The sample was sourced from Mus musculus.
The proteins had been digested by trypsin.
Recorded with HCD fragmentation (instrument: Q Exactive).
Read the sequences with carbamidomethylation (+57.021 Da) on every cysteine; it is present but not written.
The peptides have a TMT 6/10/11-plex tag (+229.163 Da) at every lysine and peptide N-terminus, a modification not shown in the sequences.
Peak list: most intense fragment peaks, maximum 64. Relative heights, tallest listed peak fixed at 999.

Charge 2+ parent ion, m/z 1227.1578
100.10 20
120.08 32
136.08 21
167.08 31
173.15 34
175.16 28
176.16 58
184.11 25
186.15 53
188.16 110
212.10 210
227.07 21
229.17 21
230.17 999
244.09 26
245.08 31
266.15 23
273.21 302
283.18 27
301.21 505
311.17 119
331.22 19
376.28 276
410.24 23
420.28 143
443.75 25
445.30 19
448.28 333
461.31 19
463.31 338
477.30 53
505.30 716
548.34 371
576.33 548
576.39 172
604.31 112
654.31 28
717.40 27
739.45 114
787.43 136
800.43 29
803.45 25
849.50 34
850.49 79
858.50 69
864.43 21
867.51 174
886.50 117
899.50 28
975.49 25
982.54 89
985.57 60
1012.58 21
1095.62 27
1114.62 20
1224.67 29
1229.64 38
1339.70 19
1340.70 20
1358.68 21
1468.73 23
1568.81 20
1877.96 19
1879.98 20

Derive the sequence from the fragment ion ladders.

The 2+ precursor ion, m/z 1227.1578, has neutral mass 2452.301 Da.

y series | from C-terminus | start H2O + H+ (19.018):
y1 376.28: +357.26 = K(+229.16)
y2 463.31: +87.03 = S
y3 576.39: +113.08 = L/I
y4 739.45: +163.06 = Y
y5 867.51: +128.06 = Q
y6 982.54: +115.03 = D
y7 1095.62: +113.08 = L/I
y8 1224.67: +129.05 = E
y9 1339.70: +115.03 = D
y10 1468.73: +129.03 = E
y ion 1877.96: +409.23 = a gap, not read here
Subtracting the last y ion from MH+: 575.35 = a gap, not read here

b-ion series, N-terminus onward, starting at 1.007 (a proton):
b1 301.21: +300.20 = A with the terminal +229.16
b2 448.28: +147.07 = F
b3 505.30: +57.02 = G
b4 576.33: +71.03 = A
b6 787.43: +211.10 = a gap that may be N + P (this step gives no order)
b7 886.50: +99.07 = V
b8 985.57: +99.07 = V
b9 1114.62: +129.05 = E
b10 1229.64: +115.02 = D
b11 1358.68: +129.04 = E

Putting the steps together: AFGA{211.10}VVEDELDQYLSK. This is not a full sequence. I and L are not distinguished.

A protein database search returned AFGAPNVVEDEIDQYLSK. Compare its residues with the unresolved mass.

211.10 Da is PN, whose residues add up to 211.096.
Total: 2452.289 Da calculated, 2452.301 Da from the precursor.

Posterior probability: 99%
Fragment assignments: 376.28 is y1 +K; 463.31 is y2 +S; 576.39 is y3 +L; 739.45 is y4 +Y; 867.51 is y5 +Q; 982.54 is y6 +D; 1095.62 is y7 +I; 1224.67 is y8 +E; 1339.70 is y9 +D; 1468.73 is y10 +E; 1877.96 is y14; 301.21 is b1 +A; 448.28 is b2 +F; 505.30 is b3 +G; 576.33 is b4 +A; 787.43 is b6 +PN; 886.50 is b7 +V; 985.57 is b8 +V; 1114.62 is b9 +E; 1229.64 is b10 +D; 1358.68 is b11 +E; 445.30 is y2-H2O; 849.50 is y5-H2O; 850.49 is y5-NH3; 273.21 is a1; 420.28 is a2; 477.30 is a3; 548.34 is a4; 858.50 is a7; 184.11 is internal PN-CO; 212.10 is internal PN; 227.07 is internal ED-H2O; 244.09 is internal DQ; 245.08 is internal ED; 311.17 is internal PNV; 410.24 is internal PNVV; 654.31 is internal PNVVED; 120.08 is imm. F; 136.08 is imm. Y; 230.17 is tag ion; 1340.70 is y9 isotope